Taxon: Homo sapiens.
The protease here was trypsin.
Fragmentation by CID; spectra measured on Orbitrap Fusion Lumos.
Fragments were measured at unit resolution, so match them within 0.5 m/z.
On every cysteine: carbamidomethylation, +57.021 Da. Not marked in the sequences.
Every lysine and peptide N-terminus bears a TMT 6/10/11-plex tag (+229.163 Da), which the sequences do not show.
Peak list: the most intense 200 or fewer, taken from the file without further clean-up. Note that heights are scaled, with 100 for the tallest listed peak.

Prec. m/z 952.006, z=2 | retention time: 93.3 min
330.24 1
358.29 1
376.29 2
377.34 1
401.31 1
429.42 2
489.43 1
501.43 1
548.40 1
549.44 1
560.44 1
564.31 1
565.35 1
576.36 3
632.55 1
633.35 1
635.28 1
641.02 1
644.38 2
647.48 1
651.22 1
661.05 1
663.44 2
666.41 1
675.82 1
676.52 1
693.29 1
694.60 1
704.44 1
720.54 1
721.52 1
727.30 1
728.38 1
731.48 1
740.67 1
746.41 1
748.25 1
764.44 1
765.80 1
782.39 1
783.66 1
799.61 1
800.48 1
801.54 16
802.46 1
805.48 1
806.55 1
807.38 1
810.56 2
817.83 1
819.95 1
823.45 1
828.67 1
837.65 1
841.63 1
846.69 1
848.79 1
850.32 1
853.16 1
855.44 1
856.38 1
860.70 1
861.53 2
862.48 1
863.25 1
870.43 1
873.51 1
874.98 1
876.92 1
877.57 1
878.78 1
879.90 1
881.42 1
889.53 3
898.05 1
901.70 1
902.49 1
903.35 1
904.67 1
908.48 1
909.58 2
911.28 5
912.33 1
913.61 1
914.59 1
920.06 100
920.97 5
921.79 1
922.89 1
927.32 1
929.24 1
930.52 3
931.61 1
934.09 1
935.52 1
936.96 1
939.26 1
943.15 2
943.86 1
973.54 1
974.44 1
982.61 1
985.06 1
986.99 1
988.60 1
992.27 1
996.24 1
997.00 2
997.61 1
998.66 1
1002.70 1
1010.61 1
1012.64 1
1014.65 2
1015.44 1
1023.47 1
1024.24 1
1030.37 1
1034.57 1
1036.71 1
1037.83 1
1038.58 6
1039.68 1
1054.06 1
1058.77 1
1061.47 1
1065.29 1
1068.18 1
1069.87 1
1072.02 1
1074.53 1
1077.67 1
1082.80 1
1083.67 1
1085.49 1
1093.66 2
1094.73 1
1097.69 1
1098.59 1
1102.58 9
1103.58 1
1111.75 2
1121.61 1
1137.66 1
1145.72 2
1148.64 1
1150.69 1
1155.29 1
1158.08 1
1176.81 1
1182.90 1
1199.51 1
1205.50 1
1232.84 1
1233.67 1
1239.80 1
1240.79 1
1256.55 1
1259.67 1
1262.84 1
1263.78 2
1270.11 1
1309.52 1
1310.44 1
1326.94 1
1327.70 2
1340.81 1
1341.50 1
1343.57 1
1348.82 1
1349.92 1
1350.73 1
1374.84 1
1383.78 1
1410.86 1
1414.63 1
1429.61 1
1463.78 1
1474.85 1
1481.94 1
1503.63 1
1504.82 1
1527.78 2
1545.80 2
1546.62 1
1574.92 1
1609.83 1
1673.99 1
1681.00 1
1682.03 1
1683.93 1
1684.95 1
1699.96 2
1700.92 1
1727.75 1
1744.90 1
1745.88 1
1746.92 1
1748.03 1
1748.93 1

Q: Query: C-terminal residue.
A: Residue: lysine (K).

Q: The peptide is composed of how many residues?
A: 13 residues in total.

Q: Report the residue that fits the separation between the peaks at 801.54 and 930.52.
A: Taking the difference yields 128.98, in agreement with glutamate (E), residue mass 129.04.

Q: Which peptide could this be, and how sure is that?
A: QAFSM[+15.9949]YEPGSALK
Certainty: 99%

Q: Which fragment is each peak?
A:
b3 576.36
y6 801.54
y6 isotope 802.46
y7 930.52
y7 isotope 931.61
precursor-18^2+ 943.15
y8 1093.66
y8 isotope 1094.73
b7 1102.58
b7 isotope 1103.58

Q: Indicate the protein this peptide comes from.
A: ARF GTPase-activating protein GIT1 (GIT1, Q9Y2X7), residues 505 to 517.

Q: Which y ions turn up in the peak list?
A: y6, y7 and y8.

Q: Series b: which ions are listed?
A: b3 and b7.

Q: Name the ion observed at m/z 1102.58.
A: m/z 1102.58 is due to b7, that is, the first 7 residues (QAFSMYE), charge 1+.